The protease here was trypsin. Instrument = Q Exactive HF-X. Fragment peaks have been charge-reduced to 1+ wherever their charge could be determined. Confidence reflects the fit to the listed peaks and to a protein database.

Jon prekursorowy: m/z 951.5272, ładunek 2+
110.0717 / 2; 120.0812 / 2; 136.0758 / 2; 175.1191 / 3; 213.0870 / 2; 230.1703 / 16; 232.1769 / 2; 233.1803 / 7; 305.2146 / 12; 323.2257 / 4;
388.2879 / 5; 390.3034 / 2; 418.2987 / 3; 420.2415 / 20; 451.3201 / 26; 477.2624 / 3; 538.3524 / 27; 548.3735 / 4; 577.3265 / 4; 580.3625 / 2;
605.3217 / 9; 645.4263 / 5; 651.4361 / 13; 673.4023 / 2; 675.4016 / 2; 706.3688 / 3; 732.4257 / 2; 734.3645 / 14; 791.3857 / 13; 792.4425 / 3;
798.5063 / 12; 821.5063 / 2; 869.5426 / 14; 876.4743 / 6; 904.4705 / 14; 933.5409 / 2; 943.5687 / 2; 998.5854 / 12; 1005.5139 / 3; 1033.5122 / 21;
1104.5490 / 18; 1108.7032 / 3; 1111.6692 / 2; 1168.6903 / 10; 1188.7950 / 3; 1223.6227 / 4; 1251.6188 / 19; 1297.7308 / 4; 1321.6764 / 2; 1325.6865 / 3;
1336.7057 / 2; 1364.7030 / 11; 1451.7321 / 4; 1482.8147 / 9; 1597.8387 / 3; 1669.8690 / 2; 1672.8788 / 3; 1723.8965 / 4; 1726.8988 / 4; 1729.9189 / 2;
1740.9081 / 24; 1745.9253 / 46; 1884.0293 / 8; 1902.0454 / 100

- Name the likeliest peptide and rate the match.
  - [+304.2071]-DGQEGIEAFISK[+304.2071] - 99%

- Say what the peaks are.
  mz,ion
451.3201,y1 +K[+304.2071]
538.3524,y2 +S
651.4361,y3 +I
798.5063,y4 +F
869.5426,y5 +A
998.5854,y6 +E
1111.6692,y7 +I
1168.6903,y8 +G
1297.7308,y9 +E
1482.8147,y11 +GQ
420.2415,b1 +[+304.2071]-D
477.2624,b2 +G
605.3217,b3 +Q
734.3645,b4 +E
791.3857,b5 +G
904.4705,b6 +I
1033.5122,b7 +E
1104.5490,b8 +A
1251.6188,b9 +F
1364.7030,b10 +I
1451.7321,b11 +S
577.3265,a3
706.3688,a4
876.4743,a6
1005.5139,a7
1223.6227,a9
1336.7057,a10
1902.0454,prec
120.0812,F immonium
305.2146,whole tag

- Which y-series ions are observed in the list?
  y1, y2, y3, y4, y5, y6, y7, y8, y9 and y11.